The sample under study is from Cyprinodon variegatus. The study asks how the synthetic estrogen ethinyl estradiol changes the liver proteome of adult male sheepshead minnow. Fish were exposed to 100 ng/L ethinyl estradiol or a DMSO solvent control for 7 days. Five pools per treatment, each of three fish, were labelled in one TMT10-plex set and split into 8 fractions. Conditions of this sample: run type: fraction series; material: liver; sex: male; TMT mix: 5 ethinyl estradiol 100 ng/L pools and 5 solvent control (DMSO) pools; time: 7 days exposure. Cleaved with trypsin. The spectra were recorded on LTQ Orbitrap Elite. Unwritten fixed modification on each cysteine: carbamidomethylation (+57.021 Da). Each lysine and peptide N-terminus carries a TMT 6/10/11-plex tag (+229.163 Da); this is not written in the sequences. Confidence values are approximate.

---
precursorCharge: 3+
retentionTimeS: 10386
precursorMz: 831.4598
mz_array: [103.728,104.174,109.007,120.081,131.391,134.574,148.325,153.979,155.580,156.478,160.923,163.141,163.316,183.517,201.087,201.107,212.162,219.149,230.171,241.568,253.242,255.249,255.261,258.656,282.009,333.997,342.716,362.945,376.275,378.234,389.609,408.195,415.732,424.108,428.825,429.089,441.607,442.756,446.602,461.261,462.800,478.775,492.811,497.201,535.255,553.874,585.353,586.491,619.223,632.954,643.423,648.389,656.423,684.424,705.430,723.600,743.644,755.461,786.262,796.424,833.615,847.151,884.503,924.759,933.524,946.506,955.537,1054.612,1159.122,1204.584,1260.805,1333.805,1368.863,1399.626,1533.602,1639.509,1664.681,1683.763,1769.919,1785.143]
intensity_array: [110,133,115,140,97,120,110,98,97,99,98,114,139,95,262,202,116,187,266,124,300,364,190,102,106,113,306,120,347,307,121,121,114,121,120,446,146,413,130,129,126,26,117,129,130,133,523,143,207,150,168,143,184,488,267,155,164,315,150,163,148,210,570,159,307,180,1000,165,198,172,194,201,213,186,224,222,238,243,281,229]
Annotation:
mz,ion
120.081,imm F
230.171,whole tag
376.275,y_1
585.353,b_5
656.423,a_6
684.424,b_6
705.430,y_4
755.461,b_7
796.424,y_12-NH3 2+
884.503,b_8
933.524,y_6
955.537,b_9
1054.612,b_10
1769.919,b_16-H2O
Ranked matches: {"GLGAGVAEAVFVVCPMETVK": "90%"}
Molecular formula: C106[13C]8H188N24[15N]2O31S2; Precursor mass error: -0.3 ppm; Matched intensity: 31%; Cleavages seen: 9 of 19; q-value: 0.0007; Protein match: Solute carrier family 25 member 1 (A0A3Q2DTK1); Protein's organism: Cyprinodon variegatus; Measured neutral mass: 2491.358 Da; Stretches of unproven order: G1-G5, F11-C14, P15-M16, E17-V19